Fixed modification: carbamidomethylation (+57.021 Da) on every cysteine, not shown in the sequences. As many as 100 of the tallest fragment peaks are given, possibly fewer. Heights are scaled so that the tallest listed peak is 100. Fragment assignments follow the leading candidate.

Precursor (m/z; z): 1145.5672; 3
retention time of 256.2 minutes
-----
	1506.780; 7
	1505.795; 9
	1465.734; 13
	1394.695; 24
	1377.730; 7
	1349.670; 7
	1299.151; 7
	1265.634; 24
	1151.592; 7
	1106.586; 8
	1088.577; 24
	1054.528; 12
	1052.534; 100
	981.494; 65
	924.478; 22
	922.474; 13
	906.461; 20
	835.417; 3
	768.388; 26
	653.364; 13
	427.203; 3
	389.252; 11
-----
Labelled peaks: 389.252 = y3 +TLR, 653.364 = y5 +TY, 768.388 = y6 +D, 924.478 = y8 +GV, 981.494 = y9 +G, 1052.534 = y10 +A, 1151.592 = y11 +V, 1265.634 = y12 +N, 1394.695 = y13 +E, 1465.734 = y14 +A, 835.417 = b8, 906.461 = b9 +A, 1106.586 = b11 +SI, 1377.730 = b14 +GTL, 1505.795 = b15 +Q, 1088.577 = b11-H2O
Call: GLEVVEHAASIGTLQMGEFAENVAGGVDTYTLR - fairly confident
Mods: none | Precursor error: -0.8 ppm | Matched intensity: 88% | Protein: methylmalonate-semialdehyde dehydrogenase (CoA acylating) (mmsA-II, Q88E01) | Residues: 116-148

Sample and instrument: This one is from Pseudomonas putida KT2440. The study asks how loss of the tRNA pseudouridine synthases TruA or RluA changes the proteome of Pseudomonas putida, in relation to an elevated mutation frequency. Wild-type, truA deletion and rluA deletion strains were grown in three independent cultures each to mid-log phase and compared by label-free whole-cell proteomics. Sample conditions: strain: PaW85 (KT2440 isogenic); material: whole cells; genotype: rluA deletion; medium: M9 glucose + casamino acids; time: mid-log phase. Cleaved with trypsin. MS used: LTQ Orbitrap XL.